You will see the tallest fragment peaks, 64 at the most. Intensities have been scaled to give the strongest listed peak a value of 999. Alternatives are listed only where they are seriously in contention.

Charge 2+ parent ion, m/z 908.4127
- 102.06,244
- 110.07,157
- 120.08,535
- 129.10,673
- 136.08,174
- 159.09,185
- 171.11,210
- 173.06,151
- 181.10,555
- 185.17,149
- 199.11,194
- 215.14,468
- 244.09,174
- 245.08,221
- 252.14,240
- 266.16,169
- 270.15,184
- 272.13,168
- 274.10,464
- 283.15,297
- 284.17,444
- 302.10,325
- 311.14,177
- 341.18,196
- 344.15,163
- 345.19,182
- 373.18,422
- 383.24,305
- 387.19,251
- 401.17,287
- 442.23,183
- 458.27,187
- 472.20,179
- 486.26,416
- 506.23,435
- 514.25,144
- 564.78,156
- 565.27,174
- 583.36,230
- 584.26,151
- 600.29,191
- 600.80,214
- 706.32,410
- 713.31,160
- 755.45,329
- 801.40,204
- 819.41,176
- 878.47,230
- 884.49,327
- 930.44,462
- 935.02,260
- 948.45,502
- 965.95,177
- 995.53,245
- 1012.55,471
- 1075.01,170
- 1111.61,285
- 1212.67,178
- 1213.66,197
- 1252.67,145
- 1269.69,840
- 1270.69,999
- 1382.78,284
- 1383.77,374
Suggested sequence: FYFNDFTDLFPDM(ox)K, 60% / another sequence or form, 40%
Peak identities:
* 506.23 = y4
* 565.27 = y9^2+
* 311.14 = b2
* 129.10 = y1-H2O
* 442.23 = y4-CH4SO
* 283.15 = a2
* 120.08 = imm F
* 136.08 = imm Y
Probable co-eluting peptide: EIKWDFEPTAAAGDEVITGDVIGTVQETASIVHK (4+), giving y2 284.17, y3 383.24, y8 884.49, b7 948.45, y9 1012.55, y10 1111.61, y11 1212.67, y12 1269.69

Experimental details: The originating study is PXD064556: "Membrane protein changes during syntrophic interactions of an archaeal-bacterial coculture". Organisms in this study: Nitratidesulfovibrio vulgaris str. Hildenborough and Methanococcus maripaludis S2. Sample conditions: material: whole cells; medium: CCMA medium, anaerobic, 37 °C; time: stationary phase. Proteolytic enzyme: trypsin. Fragmentation by HCD; spectra measured on Orbitrap Exploris 480.